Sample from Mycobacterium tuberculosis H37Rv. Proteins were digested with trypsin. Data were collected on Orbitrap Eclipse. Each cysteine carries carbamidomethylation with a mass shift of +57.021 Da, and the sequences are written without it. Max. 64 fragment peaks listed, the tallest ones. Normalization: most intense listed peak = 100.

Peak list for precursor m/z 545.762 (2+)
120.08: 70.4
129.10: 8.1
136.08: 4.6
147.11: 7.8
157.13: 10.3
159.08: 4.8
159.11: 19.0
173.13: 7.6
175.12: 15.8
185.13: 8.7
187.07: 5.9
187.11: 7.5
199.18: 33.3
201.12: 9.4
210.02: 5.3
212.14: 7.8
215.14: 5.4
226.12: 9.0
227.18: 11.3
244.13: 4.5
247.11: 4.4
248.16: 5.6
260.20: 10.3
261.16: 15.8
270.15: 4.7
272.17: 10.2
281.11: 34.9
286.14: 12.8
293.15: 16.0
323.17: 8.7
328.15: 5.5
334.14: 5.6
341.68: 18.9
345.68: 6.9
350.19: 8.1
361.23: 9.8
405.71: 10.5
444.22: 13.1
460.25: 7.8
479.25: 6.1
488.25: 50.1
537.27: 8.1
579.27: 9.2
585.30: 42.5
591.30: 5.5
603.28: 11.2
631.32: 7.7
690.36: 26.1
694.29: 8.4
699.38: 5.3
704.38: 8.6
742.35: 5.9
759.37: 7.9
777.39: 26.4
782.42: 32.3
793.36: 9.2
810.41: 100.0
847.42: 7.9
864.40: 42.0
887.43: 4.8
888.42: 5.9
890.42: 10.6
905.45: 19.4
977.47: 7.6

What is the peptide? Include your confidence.
TRTEPPQFD 0.95

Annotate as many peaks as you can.
281.11 is y2, 603.28 is y5, 488.25 is b4, 585.30 is b5, 293.15 is b5²⁺, 341.68 is b6²⁺, 810.41 is b7, 405.71 is b7²⁺, 479.25 is b8²⁺, 460.25 is a4, 782.42 is a7, 323.17 is int(PPQ), 120.08 is imm. F
Probably mixed in: IIAVDTDDTK, charge 2, m/z 545.79; its peaks: 147.11 is y1, 227.18 is b2, 248.16 is y2, 579.27 is y5, 694.29 is y6, 793.36 is y7, 864.40 is y8